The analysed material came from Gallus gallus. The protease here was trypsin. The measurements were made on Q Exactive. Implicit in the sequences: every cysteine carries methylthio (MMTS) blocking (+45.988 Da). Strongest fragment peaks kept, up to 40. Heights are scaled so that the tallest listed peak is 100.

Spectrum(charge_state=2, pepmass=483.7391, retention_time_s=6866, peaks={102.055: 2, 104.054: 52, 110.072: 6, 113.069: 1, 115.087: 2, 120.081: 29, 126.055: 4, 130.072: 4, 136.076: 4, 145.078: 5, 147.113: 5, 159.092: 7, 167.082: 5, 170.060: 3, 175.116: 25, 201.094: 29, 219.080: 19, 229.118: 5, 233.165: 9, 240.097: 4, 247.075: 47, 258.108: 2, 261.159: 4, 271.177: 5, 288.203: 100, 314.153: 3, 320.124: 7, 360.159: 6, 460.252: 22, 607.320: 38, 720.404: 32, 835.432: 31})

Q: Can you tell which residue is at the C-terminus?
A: That is arginine (R).

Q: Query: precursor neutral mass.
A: Multiplying (m/z − 1.00728) by 2 gives a neutral mass of 965.464 Da.

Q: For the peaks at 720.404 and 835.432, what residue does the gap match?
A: The gap is 115.028, which matches aspartate (D), residue mass 115.027.

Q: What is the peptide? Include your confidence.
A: {"MDLFGDLR": "99%"}

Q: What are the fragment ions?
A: y2 at 288.20; immonium M at 104.05; b2 at 247.08; y5 at 607.32; y6 at 720.40; y7 at 835.43; immonium F at 120.08; y1 at 175.12; y4 at 460.25; a2 at 219.08; internal-LF-28 at 233.17; internal-FGD at 320.12; b3 at 360.16; y2-17 at 271.18; internal-DL at 229.12; internal-LF at 261.16

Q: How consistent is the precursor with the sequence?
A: Error -0.4 ppm vs. calculated m/z 483.7393.

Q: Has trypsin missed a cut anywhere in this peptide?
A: The peptide contains none.

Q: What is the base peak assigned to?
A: m/z 288.203 is assigned as y2, that is, the last 2 residues (LR), charge 1+.

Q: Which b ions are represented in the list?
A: b2 and b3.